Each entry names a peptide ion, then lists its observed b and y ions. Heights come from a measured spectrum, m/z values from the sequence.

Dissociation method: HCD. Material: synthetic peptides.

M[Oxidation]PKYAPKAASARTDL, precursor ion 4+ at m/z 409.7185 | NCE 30
(132.1019,33) y1,
(245.0954,6) b2,
(247.1288,5) y2,
(304.1490,4) b5^2+,
(352.6754,10) b6^2+,
(373.1904,10) b3,
(416.7229,15) b7^2+,
(430.2325,9) b12^3+,
(452.2415,18) b8^2+,
(466.7616,4) y9^2+,
(487.7600,11) b9^2+,
(502.2574,100) b14^3+,
(504.2776,17) y4,
(515.2880,14) y10^2+,
(536.2537,10) b4,
(550.8066,2) y11^2+,
(566.7946,27) b11^2+,
(575.3148,15) y5,
(607.2908,36) b5,
(632.3383,3) y12^2+,
(662.3468,6) y6,
(704.3436,10) b6,
(733.3839,5) y7,
(804.4210,12) y8,
(832.4386,3) b7,
(1132.5819,2) b11

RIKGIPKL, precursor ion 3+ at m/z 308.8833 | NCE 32
(132.1019,34) y1,
(179.1284,10) y3^2+,
(228.1581,22) b4^2+,
(260.1969,100) y2,
(270.1924,56) b2,
(284.7001,9) b5^2+,
(333.2265,4) b6^2+,
(357.2496,92) y3,
(398.2874,54) b3,
(455.3089,90) b4,
(527.3552,3) y5,
(568.3929,38) b5,
(665.4457,2) b6

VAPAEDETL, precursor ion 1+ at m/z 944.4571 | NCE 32
(132.1019,2) y1,
(171.1128,3) b2,
(233.1496,9) y2,
(268.1656,11) b3,
(339.2027,5) b4,
(362.1922,2) y3,
(468.2453,6) b5,
(583.2722,3) b6,
(606.2617,4) y5,
(677.2988,2) y6,
(712.3148,6) b7,
(774.3516,100) y7,
(813.3625,3) b8,
(845.3887,7) y8

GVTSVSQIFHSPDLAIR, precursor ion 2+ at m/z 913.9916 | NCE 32
(157.0972,8) b2,
(175.1190,25) y1,
(258.1448,9) b3,
(345.1768,7) b4,
(444.2453,6) b5,
(472.3242,54) y4,
(684.4039,49) y6,
(692.3726,21) y12^2+,
(771.4359,82) y7,
(785.4229,9) y14^2+,
(835.9467,8) y15^2+,
(908.4948,75) y8,
(1055.5632,100) y9,
(1143.5793,10) b11,
(1296.7059,9) y11,
(1383.7379,57) y12

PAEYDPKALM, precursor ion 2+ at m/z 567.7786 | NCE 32
(150.0583,25) y1,
(169.0972,74) b2,
(263.1424,15) y2,
(298.1397,54) b3,
(401.1925,5) b7^2+,
(436.7111,17) b8^2+,
(461.2031,12) b4,
(462.2745,6) y4,
(493.2531,10) b9^2+,
(559.3272,100) y5,
(576.2300,92) b5,
(673.2828,5) b6,
(674.3542,8) y6,
(801.3777,7) b7,
(837.4175,6) y7,
(872.4149,14) b8,
(966.4601,17) y8,
(985.4989,4) b9,
(1037.4972,18) y9

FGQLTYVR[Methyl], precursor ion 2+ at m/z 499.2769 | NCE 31
(189.1346,20) y1,
(205.0972,20) b2,
(276.6606,4) y4^2+,
(288.2030,15) y2,
(333.1557,40) b3,
(446.2398,3) b4,
(451.2664,31) y3,
(552.3140,100) y4,
(665.3981,85) y5,
(793.4567,16) y6,
(850.4781,46) y7

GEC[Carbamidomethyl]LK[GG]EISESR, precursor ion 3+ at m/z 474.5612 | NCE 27
(175.1190,4) y1,
(187.0713,16) b2,
(239.6164,5) y4^2+,
(262.1510,21) y2,
(296.1585,3) y5^2+,
(347.1020,19) b3,
(351.6656,2) b5^2+,
(391.1936,15) y3,
(416.1869,2) b6^2+,
(460.1860,6) b4,
(472.7289,2) b7^2+,
(478.2256,100) y4,
(481.7487,16) y7^2+,
(538.2908,10) y8^2+,
(591.3097,33) y5,
(618.3061,22) y9^2+,
(702.3239,10) b5,
(720.3522,36) y6,
(831.3665,19) b6,
(944.4506,2) b7,
(962.4902,7) y7